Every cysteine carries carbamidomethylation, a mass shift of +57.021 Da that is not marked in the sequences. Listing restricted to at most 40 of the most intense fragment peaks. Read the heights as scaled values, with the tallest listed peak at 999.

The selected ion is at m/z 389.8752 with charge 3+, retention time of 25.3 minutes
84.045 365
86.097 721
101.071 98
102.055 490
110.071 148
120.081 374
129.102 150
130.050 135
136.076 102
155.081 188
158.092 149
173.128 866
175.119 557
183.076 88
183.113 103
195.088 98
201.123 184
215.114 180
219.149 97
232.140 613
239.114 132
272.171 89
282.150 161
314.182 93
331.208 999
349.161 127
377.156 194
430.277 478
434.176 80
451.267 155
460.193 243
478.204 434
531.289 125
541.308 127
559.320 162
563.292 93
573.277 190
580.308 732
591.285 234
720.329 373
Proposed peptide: EAGHTLEVVGR
Certainty: very high
Competing matches: none
Formula: C49H82N16O17 | Calculated monoisotopic mass: 1166.6044 Da | Share of listed intensity explained: 61% | Cleavages seen: 5 of 10 | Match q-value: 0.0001 | Observed mass: 1166.604 Da
Labelled peaks: 84.045 is E-H2O immonium; 86.097 is L/I immonium; 102.055 is a1; 110.071 is H immonium; 158.092 is y1-NH3; 175.119 is y1; 183.076 is b2-H2O; 195.088 is internal GH; 215.114 is y2-NH3; 232.140 is y2; 239.114 is internal HT; 314.182 is y3-NH3; 331.208 is y3; 377.156 is b4-H2O; 430.277 is y4; 478.204 is b5-H2O; 541.308 is y5-H2O; 559.320 is y5; 591.285 is b6-H2O; 720.329 is b7-H2O

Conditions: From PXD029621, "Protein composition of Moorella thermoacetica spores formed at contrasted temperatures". Source organism: Moorella thermoacetica ATCC 39073. Conditions of this sample: strain: ATCC 39073; material: spores; treatment: sporulation at 55 °C; medium: meat liver agar; extract: total spore protein extract. Enzyme used for proteolysis: trypsin. Instrument: Exactive Plus; fragmentation: HCD.